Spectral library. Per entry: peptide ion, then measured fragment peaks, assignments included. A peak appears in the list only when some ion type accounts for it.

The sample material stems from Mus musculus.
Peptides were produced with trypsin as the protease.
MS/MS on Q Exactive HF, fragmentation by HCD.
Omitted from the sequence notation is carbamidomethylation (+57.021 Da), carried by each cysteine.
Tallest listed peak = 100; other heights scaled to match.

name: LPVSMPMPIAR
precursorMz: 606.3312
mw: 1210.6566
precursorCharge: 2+
peak_list:
- [158.091, 3, "y1-NH3"]
- [169.133, 52, "int PV-CO"]
- [175.118, 25, "y1"]
- [183.148, 36, "a2"]
- [187.107, 3, "int VS"]
- [197.127, 22, "int PV"]
- [201.103, 3, "int MP-CO"]
- [211.143, 38, "b2"]
- [219.078, 3, "int SM"]
- [229.099, 4, "int MP"]
- [266.149, 17, "int PVS-H2O"]
- [284.159, 30, "int PVS"]
- [310.210, 8, "b3"]
- [379.237, 11, "b4-H2O"]
- [397.242, 7, "b4"]
- [415.198, 8, "int PVSM"]
- [456.288, 10, "y4"]
- [667.358, 4, "y6-NH3"]
- [684.382, 100, "y6"]
- [815.423, 18, "y7"]
- [902.453, 78, "y8"]
- [1001.518, 35, "y9"]
- [1098.587, 9, "y10"]
Certainty: 99%